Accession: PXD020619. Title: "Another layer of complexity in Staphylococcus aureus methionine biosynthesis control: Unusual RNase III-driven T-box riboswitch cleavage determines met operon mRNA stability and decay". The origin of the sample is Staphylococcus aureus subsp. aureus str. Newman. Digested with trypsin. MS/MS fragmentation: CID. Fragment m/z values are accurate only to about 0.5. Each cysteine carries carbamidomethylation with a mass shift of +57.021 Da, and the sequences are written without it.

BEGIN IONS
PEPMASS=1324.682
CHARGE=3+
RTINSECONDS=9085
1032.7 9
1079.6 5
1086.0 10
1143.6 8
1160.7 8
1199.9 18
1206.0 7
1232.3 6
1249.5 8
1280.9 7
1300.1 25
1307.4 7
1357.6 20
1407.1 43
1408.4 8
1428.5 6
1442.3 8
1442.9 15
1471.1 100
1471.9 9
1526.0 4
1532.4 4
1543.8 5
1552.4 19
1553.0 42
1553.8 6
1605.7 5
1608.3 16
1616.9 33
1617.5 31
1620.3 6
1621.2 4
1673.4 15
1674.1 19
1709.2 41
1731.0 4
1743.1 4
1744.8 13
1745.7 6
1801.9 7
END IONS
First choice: ENIQAALEYGAVDTVIDAIDTIVTSKDNQTIDAIPVR
Confidence: 0.90
Modifications: none
Chemical formula: C172H283N45O62
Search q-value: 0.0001
Residues the ladder does not order: E1-I3, Q4-A6, V12-D13, T14-V15, I16-D17, A18-R37
Fragment annotation:
1086.0 y20 2+
1199.9 y22 2+
1300.1 y24 2+
1407.1 y26 2+
1442.3 y27 2+
1471.1 y28 2+
1552.4 y29 2+
1616.9 y30 2+
1673.4 y31 2+
1206.0 y34 3+
1032.7 b9
1160.7 b11
1143.6 b11-NH3 or y21 2+
1608.3 y30-NH3 2+ or y30-H2O 2+
1709.2 y32 2+ or b32 2+
1744.8 b33 2+ or y33 2+